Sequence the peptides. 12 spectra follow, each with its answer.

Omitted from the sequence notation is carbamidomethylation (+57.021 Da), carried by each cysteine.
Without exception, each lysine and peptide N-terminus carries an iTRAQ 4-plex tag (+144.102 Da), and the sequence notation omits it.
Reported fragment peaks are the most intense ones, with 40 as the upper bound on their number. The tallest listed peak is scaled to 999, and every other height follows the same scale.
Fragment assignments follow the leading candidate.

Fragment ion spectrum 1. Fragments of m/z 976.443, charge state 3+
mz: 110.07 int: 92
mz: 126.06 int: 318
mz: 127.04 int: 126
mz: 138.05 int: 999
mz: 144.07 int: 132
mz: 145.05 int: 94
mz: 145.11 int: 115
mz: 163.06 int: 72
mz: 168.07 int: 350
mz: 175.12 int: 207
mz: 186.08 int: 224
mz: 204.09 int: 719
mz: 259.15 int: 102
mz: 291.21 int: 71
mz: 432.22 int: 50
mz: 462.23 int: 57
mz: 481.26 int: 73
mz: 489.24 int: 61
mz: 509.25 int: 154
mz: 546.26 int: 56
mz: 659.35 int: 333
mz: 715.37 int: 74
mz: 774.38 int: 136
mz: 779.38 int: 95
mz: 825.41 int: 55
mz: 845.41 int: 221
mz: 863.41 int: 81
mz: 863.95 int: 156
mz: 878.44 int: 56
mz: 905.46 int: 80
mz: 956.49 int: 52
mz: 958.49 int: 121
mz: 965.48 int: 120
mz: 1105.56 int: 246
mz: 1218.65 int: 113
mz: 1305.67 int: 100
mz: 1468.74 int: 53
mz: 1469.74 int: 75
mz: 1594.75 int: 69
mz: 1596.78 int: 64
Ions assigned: 175.12 -> y1 +R, 432.22 -> y3 +QE, 546.26 -> y4 +N, 659.35 -> y5 +I, 774.38 -> y6 +D, 845.41 -> y7 +A, 958.49 -> y8 +L, 1105.56 -> y9 +F, 1218.65 -> y10 +I, 1305.67 -> y11 +S, 1468.74 -> y12 +Y, 259.15 -> b1 +N, 509.25 -> b3 +YS, 481.26 -> a3, 138.05 -> HexNAc fragment oxonium, 144.07 -> HexNAc fragment oxonium, 168.07 -> HexNAc-2H2O oxonium, 186.08 -> HexNAc-H2O oxonium, 204.09 -> HexNAc oxonium, 863.95 -> Y0^2, 965.48 -> Y1^2, 145.11 -> cleaved tag, 1469.74 -> y12 isotope
Candidate: NYSIFLADINQER with an N-glycan of about 1200 Da, composition not settled
Confidence in the match: high
Close rivals: none found
Measured neutral mass: 2926.307 Da

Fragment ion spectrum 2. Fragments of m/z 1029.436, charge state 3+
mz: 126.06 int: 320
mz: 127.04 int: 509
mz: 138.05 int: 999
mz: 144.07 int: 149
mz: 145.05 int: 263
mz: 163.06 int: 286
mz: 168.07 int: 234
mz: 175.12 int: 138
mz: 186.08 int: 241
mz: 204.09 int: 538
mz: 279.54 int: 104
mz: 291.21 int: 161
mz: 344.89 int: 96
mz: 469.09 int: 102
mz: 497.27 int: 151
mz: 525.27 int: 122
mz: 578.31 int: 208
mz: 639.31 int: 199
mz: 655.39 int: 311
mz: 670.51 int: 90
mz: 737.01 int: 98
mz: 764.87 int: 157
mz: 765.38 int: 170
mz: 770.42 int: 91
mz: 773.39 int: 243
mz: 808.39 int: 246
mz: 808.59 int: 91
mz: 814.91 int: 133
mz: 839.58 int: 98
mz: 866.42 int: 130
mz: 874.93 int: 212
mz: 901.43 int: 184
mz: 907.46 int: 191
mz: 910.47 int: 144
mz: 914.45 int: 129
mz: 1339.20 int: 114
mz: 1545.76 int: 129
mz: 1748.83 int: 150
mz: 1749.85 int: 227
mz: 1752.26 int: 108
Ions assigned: 175.12 -> y1 +R, 578.31 -> y4 +FQQ, 808.39 -> y6 +TE, 907.46 -> y7 +V, 525.27 -> b3 +WGH, 639.31 -> b4 +N, 497.27 -> a3, 138.05 -> HexNAc fragment oxonium, 144.07 -> HexNAc fragment oxonium, 168.07 -> HexNAc-2H2O oxonium, 186.08 -> HexNAc-H2O oxonium, 204.09 -> HexNAc oxonium, 773.39 -> Y0^2, 874.93 -> Y1^2, 1545.76 -> Y0, 1748.83 -> Y1, 1749.85 -> Y1 isotope
Candidate: WGHN[Glycan:HexNAc2Hex7]VTEFQQR
Confidence in the match: high
Close rivals: none found
PTMs: an N-glycan of composition HexNAc2Hex7 on N4
Molecular formula: C124[13C]3H196N23[15N]O64
Intensity explained: 53%
Source protein: ERO1-like protein alpha (Ero1a, Q8R180)
Measured neutral mass: 3085.286 Da

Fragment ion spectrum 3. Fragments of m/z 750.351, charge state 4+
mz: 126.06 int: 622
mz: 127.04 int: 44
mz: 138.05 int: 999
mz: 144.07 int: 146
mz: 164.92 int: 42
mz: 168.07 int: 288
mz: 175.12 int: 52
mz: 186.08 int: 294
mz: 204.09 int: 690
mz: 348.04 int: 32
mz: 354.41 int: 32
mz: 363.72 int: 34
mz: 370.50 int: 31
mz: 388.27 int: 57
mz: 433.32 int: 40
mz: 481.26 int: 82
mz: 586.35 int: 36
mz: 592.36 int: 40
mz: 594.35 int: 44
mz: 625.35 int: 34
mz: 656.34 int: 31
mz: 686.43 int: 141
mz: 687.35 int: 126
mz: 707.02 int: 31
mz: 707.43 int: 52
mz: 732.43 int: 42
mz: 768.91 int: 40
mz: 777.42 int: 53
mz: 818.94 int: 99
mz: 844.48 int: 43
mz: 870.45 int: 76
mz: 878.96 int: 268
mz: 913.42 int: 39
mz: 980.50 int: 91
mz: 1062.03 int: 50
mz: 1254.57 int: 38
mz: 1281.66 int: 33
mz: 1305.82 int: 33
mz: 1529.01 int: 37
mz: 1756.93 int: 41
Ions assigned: 175.12 -> y1 +R, 1281.66 -> y10, 481.26 -> b3 +QAH, 594.35 -> b4 +I, 707.43 -> b5 +L, 844.48 -> b6 +H, 138.05 -> HexNAc fragment oxonium, 144.07 -> HexNAc fragment oxonium, 168.07 -> HexNAc-2H2O oxonium, 186.08 -> HexNAc-H2O oxonium, 204.09 -> HexNAc oxonium, 777.42 -> Y0^2, 878.96 -> Y1^2, 980.50 -> Y2^2, 1756.93 -> Y1
Candidate: QAHILHHHFNR plus an N-glycan near 1445 Da; its composition is open
Confidence in the match: high
Close rivals: none found
Measured neutral mass: 2997.375 Da

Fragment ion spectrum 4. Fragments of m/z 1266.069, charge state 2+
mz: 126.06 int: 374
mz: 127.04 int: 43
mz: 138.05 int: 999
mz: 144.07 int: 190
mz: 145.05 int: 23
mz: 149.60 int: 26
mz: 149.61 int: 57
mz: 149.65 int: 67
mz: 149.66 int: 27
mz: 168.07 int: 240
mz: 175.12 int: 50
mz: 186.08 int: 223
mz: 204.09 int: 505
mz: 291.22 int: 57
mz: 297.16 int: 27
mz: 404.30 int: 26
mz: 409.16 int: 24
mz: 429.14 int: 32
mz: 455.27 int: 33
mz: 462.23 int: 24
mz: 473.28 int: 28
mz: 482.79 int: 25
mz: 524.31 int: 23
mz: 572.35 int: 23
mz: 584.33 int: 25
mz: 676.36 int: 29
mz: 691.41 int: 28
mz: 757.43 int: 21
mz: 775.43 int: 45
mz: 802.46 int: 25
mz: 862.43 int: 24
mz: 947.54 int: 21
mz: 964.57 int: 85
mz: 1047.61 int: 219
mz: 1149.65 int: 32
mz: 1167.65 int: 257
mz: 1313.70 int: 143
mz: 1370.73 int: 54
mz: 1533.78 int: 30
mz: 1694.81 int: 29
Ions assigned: 175.12 -> y1 +R, 473.28 -> b3 +NIT, 572.35 -> b4 +V, 455.27 -> b3-H2O, 138.05 -> HexNAc fragment oxonium, 144.07 -> HexNAc fragment oxonium, 168.07 -> HexNAc-2H2O oxonium, 186.08 -> HexNAc-H2O oxonium, 204.09 -> HexNAc oxonium, 482.79 -> Y0^2, 584.33 -> Y1^2, 964.57 -> Y0, 1167.65 -> Y1, 1313.70 -> Y1+Fuc, 1370.73 -> Y2, 1694.81 -> Y4
Candidate: N[Glycan:HexNAc3Hex5Fuc1]ITVFAR at M+1
Confidence in the match: high
Close rivals: none found
PTMs: an N-glycan of composition HexNAc3Hex5Fuc1 on N1
Molecular formula: C101[13C]3H172N15[15N]O55
Intensity explained: 69%
Source protein: Predicted gene 1096 (Gm1096, A0ABA7IXB7)
Measured neutral mass: 2530.123 Da (M+1 peak)

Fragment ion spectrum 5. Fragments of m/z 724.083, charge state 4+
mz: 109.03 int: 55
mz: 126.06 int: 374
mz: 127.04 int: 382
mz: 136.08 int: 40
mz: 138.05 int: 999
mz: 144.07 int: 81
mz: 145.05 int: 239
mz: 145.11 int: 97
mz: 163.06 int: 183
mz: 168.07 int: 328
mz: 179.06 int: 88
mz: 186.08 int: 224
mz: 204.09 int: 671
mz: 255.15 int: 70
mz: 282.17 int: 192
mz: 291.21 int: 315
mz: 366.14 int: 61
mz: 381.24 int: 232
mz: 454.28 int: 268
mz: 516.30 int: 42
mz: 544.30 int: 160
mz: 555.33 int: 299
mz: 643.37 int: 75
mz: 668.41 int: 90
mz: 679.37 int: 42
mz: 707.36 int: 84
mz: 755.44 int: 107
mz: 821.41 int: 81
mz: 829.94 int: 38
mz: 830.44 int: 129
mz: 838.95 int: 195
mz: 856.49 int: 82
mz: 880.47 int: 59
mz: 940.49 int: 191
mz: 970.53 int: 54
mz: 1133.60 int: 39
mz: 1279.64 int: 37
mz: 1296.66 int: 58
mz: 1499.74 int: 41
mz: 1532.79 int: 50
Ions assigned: 291.21 -> y1 +K, 454.28 -> y2 +Y, 555.33 -> y3 +T, 668.41 -> y4 +L, 755.44 -> y5 +S, 856.49 -> y6 +T, 970.53 -> y7 +N, 1133.60 -> y8 +Y, 1296.66 -> y9 +Y, 282.17 -> b1 +H, 381.24 -> b2 +V, 544.30 -> b3 +Y, 707.36 -> b4 +Y, 821.41 -> b5 +N, 1279.64 -> y9-NH3, 516.30 -> a3, 679.37 -> a4, 138.05 -> HexNAc fragment oxonium, 144.07 -> HexNAc fragment oxonium, 168.07 -> HexNAc-2H2O oxonium, 186.08 -> HexNAc-H2O oxonium, 204.09 -> HexNAc oxonium, 366.14 -> HexHexNAc oxonium, 838.95 -> Y0^2, 940.49 -> Y1^2, 136.08 -> imm. Y, 145.11 -> cleaved tag
Candidate: HVYYN[Glycan:HexNAc2Hex5]TSLTYK
Confidence in the match: high
Close rivals: none found
PTMs: an N-glycan of composition HexNAc2Hex5 on N5
Molecular formula: C119[13C]6H193N19[15N]2O56
Intensity explained: 74%
Measured neutral mass: 2892.303 Da

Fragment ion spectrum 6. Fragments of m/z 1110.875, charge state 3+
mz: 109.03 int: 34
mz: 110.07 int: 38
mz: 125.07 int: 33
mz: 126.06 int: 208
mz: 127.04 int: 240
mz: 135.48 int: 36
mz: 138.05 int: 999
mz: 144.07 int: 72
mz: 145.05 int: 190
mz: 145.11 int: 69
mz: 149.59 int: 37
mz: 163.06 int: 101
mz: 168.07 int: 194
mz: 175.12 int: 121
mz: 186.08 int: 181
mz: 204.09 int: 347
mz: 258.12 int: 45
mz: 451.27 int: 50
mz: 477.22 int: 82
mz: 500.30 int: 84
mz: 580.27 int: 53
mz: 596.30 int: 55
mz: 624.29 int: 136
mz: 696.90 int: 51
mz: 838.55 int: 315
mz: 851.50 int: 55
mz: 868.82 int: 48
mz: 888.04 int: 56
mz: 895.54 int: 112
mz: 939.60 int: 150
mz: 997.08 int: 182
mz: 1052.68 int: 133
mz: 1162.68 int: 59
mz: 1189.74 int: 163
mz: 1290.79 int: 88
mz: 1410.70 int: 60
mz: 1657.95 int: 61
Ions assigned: 175.12 -> y1 +R, 838.55 -> y7, 939.60 -> y8 +T, 1052.68 -> y9 +L, 1189.74 -> y10 +H, 1290.79 -> y11 +T, 500.30 -> b3 +LNQ, 1162.68 -> b9, 138.05 -> HexNAc fragment oxonium, 144.07 -> HexNAc fragment oxonium, 168.07 -> HexNAc-2H2O oxonium, 186.08 -> HexNAc-H2O oxonium, 204.09 -> HexNAc oxonium, 895.54 -> Y0^2, 997.08 -> Y1^2, 110.07 -> imm. H, 145.11 -> cleaved tag
Candidate: LN[Glycan:HexNAc2Hex7]QTHLTPLLLINR
Confidence in the match: high
Close rivals: none found
PTMs: an N-glycan of composition HexNAc2Hex7 on N2
Molecular formula: C136[13C]3H236N25[15N]O66
Intensity explained: 67%
Source protein: Beta-galactosidase (Gm1110, Q0Q237)
Measured neutral mass: 3329.603 Da

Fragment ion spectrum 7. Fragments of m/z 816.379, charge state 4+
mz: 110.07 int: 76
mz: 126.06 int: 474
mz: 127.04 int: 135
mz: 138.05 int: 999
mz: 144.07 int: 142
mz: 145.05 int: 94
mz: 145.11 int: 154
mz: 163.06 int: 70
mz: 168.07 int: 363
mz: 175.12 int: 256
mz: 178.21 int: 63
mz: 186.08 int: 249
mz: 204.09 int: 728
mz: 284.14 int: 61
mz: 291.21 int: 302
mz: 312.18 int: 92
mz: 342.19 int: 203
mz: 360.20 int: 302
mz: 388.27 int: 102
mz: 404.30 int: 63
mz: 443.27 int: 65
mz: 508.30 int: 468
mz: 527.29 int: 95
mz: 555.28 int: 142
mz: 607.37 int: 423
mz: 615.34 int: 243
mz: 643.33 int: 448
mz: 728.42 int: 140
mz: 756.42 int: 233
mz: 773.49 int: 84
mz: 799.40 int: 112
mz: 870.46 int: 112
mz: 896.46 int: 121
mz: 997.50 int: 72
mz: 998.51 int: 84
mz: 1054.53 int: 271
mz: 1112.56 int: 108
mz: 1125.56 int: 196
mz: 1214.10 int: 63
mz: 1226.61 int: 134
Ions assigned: 175.12 -> y1 +R, 312.18 -> y2 +H, 508.30 -> y4 +PV, 607.37 -> y5 +V, 896.46 -> y8 +SSD, 997.50 -> y9 +T, 1054.53 -> y10 +G, 1125.56 -> y11 +A, 1226.61 -> y12 +T, 360.20 -> b3 +AGS, 643.33 -> b5 +PW, 756.42 -> b6 +I, 870.46 -> b7 +N, 998.51 -> b8 +Q, 342.19 -> b3-H2O, 615.34 -> a5, 728.42 -> a6, 138.05 -> HexNAc fragment oxonium, 144.07 -> HexNAc fragment oxonium, 168.07 -> HexNAc-2H2O oxonium, 186.08 -> HexNAc-H2O oxonium, 204.09 -> HexNAc oxonium, 1112.56 -> Y0^2, 1214.10 -> Y1^2, 284.14 -> int. PW, 110.07 -> imm. H, 145.11 -> cleaved tag
Candidate: AGSPWINQTAGTSSDVPVHR, glycosylated (about 1038 Da of glycan, composition uncertain)
Confidence in the match: high
Close rivals: none found
Measured neutral mass: 3261.487 Da

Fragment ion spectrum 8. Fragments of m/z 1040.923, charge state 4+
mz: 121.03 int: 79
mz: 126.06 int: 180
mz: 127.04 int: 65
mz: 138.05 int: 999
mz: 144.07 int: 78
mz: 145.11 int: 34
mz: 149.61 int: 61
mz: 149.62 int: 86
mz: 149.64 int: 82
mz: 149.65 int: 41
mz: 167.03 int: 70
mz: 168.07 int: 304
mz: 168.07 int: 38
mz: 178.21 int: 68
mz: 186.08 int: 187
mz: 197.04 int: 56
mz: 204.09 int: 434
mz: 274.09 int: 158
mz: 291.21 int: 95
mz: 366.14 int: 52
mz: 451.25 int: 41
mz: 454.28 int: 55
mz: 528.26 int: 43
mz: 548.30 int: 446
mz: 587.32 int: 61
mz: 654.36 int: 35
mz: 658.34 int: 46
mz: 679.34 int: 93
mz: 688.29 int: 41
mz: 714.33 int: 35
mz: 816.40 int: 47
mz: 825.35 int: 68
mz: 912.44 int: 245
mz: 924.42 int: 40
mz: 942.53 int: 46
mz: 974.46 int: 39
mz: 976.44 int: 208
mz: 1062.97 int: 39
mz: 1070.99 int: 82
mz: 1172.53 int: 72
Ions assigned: 291.21 -> y1 +K, 451.25 -> y2 +C, 548.30 -> y3 +P, 679.34 -> y4 +M, 816.40 -> y5 +H, 974.46 -> y7 +GT, 528.26 -> b3 +YGY, 688.29 -> b4 +C, 825.35 -> b5 +H, 924.42 -> b6 +V, 138.05 -> HexNAc fragment oxonium, 144.07 -> HexNAc fragment oxonium, 168.07 -> HexNAc-2H2O oxonium, 186.08 -> HexNAc-H2O oxonium, 204.09 -> HexNAc oxonium, 366.14 -> HexHexNAc oxonium, 714.33 -> Y0^3, 1070.99 -> Y0^2, 1172.53 -> Y1^2, 145.11 -> cleaved tag
Candidate: YGYCHVENGTHMPCK carrying about 2020 Da of N-glycan of unsettled composition
Confidence in the match: high
Close rivals: none found
Measured neutral mass: 4159.663 Da

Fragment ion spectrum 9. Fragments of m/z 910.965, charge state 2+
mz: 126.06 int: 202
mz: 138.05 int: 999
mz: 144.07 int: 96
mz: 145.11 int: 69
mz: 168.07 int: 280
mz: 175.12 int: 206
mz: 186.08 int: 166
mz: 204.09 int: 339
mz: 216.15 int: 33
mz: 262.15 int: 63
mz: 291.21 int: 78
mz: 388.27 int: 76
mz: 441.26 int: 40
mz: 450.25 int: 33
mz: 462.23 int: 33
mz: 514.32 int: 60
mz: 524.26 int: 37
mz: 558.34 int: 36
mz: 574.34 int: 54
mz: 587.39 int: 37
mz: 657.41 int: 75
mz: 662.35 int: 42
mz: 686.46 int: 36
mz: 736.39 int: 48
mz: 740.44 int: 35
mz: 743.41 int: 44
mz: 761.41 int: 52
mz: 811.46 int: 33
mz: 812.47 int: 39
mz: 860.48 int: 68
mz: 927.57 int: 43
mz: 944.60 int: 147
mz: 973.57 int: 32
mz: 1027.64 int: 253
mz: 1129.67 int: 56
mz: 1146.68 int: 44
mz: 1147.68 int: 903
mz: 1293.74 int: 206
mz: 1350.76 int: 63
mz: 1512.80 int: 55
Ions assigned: 175.12 -> y1 +R, 587.39 -> y5, 686.46 -> y6 +V, 558.34 -> b4, 657.41 -> b5 +V, 441.26 -> b3-H2O, 138.05 -> HexNAc fragment oxonium, 144.07 -> HexNAc fragment oxonium, 168.07 -> HexNAc-2H2O oxonium, 186.08 -> HexNAc-H2O oxonium, 204.09 -> HexNAc oxonium, 574.34 -> Y1^2, 944.60 -> Y0, 1147.68 -> Y1, 1293.74 -> Y1+Fuc, 1350.76 -> Y2, 1512.80 -> Y3, 145.11 -> cleaved tag
Candidate: N[Glycan:HexNAc2Hex2Fuc1]VTVVLR
Confidence in the match: high
Close rivals: none found
PTMs: an N-glycan of composition HexNAc2Hex2Fuc1 on N1
Molecular formula: C73[13C]3H133N14[15N]O35
Intensity explained: 73%
Source protein: Lysosome-associated membrane glycoprotein 1 (Lamp1, P11438)
Measured neutral mass: 1819.915 Da

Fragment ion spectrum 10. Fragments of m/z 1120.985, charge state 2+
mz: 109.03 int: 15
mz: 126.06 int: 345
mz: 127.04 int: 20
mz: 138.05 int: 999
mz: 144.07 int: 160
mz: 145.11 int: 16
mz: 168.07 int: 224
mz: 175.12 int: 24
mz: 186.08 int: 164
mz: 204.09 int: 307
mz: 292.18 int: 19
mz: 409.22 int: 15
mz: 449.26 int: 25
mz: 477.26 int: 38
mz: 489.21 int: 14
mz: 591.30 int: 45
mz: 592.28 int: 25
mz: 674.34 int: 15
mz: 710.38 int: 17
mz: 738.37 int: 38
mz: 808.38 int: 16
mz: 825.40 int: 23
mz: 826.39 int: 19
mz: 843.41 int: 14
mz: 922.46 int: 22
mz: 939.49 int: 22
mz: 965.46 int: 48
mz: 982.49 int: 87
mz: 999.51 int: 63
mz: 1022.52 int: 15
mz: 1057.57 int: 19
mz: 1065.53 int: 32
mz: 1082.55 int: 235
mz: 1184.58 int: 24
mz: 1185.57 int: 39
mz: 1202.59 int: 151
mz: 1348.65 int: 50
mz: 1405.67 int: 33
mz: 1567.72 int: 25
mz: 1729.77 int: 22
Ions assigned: 175.12 -> y1 +R, 409.22 -> y3 +FS, 292.18 -> b1 +F, 477.26 -> b3 +GQ, 591.30 -> b4 +N, 738.37 -> b5 +F, 825.40 -> b6 +S, 808.38 -> b6-NH3, 449.26 -> a3, 710.38 -> a5, 138.05 -> HexNAc fragment oxonium, 144.07 -> HexNAc fragment oxonium, 168.07 -> HexNAc-2H2O oxonium, 186.08 -> HexNAc-H2O oxonium, 204.09 -> HexNAc oxonium, 999.51 -> Y0, 1202.59 -> Y1, 1348.65 -> Y1+Fuc, 1405.67 -> Y2, 1567.72 -> Y3, 1729.77 -> Y4, 145.11 -> cleaved tag
Candidate: FGQN[Glycan:HexNAc3Hex3Fuc1]FSR
Confidence in the match: high
Close rivals: none found
PTMs: an N-glycan of composition HexNAc3Hex3Fuc1 on N4
Molecular formula: C90[13C]3H145N16[15N]O46
Intensity explained: 71%
Source protein: Ly6/PLAUR domain containing 10 (Lypd10, Q810N3)
Measured neutral mass: 2239.955 Da

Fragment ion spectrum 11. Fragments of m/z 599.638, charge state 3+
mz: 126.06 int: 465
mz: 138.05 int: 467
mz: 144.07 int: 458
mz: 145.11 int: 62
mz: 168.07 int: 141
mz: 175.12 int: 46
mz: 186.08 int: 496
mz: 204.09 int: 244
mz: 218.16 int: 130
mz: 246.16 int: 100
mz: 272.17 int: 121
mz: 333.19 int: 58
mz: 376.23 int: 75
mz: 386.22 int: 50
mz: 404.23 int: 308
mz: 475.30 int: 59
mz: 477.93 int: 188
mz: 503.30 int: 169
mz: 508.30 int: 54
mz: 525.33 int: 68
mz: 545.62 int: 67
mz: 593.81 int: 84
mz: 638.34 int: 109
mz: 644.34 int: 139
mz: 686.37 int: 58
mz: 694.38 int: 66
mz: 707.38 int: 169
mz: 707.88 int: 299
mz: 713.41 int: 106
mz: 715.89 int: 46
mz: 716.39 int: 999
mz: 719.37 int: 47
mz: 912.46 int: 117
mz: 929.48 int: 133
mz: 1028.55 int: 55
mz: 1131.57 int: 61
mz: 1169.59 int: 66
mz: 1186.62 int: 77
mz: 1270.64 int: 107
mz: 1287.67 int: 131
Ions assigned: 175.12 -> y1 +R, 272.17 -> y2 +P, 525.33 -> y4 +PR, 713.41 -> y6 +TS, 929.48 -> y8 +SE, 1028.55 -> y9 +V, 1186.62 -> y11 +SA, 593.81 -> y11^2, 246.16 -> b1 +T, 333.19 -> b2 +S, 404.23 -> b3 +A, 503.30 -> b4 +V, 719.37 -> b6 +SE, 508.30 -> y4-NH3, 912.46 -> y8-NH3, 1169.59 -> y11-NH3, 386.22 -> b3-H2O, 218.16 -> a1, 376.23 -> a3, 475.30 -> a4, 138.05 -> HexNAc fragment oxonium, 144.07 -> HexNAc fragment oxonium, 168.07 -> HexNAc-2H2O oxonium, 186.08 -> HexNAc-H2O oxonium, 204.09 -> HexNAc oxonium, 477.93 -> Y0^3, 545.62 -> Y1^3, 716.39 -> Y0^2, 145.11 -> cleaved tag
Candidate: TSAVSETSPRPR + O-linked sugar of composition HexNAc1Hex1 (+365.132 Da) (site open)
Confidence in the match: high
Close rivals: none found
Measured neutral mass: 1795.892 Da

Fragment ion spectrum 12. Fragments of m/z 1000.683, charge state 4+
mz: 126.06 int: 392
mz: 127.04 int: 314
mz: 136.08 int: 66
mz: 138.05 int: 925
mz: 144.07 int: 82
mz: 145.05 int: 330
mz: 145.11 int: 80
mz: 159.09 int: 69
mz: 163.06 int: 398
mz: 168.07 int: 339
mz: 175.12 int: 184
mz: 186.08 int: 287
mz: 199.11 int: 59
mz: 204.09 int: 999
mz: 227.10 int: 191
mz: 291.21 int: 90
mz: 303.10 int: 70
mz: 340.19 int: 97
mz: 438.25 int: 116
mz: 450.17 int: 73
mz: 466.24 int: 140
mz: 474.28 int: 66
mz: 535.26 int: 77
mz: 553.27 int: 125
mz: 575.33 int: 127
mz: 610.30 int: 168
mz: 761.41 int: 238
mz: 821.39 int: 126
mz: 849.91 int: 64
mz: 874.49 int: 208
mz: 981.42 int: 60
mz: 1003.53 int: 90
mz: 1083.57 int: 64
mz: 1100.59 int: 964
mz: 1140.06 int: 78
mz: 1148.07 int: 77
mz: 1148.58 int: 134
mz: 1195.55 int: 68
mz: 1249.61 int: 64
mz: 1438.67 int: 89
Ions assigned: 175.12 -> y1 +R, 474.28 -> y3 +WL, 575.33 -> y4 +T, 761.41 -> y5 +W, 874.49 -> y6 +I, 1003.53 -> y7 +E, 1100.59 -> y8 +P, 466.24 -> b3 +TGY, 553.27 -> b4 +S, 610.30 -> b5 +G, 821.39 -> b7 +PN, 981.42 -> b8 +C, 1195.55 -> b10 +TI, 1083.57 -> y8-NH3, 535.26 -> b4-H2O, 438.25 -> a3, 138.05 -> HexNAc fragment oxonium, 144.07 -> HexNAc fragment oxonium, 168.07 -> HexNAc-2H2O oxonium, 186.08 -> HexNAc-H2O oxonium, 204.09 -> HexNAc oxonium, 1148.07 -> Y0^2, 1249.61 -> Y1^2, 199.11 -> int. PE-CO, 227.10 -> int. PE, 340.19 -> int. IPE, 136.08 -> imm. Y, 159.09 -> imm. W, 145.11 -> cleaved tag, 1148.58 -> Y0^2 isotope
Candidate: TGYSGPN[Glycan:HexNAc2Hex8]CTIPEIWTWLR at M+2
Confidence in the match: high
Close rivals: none found
PTMs: an N-glycan of composition HexNAc2Hex8 on N7
Molecular formula: C166[13C]3H261N28[15N]O79S
Intensity explained: 77%
Source protein: Prostaglandin G/H synthase 1 (Ptgs1, P22437)
Measured neutral mass: 3998.703 Da (M+2 peak)

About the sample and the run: This one is from Mus musculus. Sample conditions: material: sperm; itraq mix: Cmtm4 knockout and wild type. Proteins were subjected to digestion with trypsin. The spectra were recorded on Q Exactive.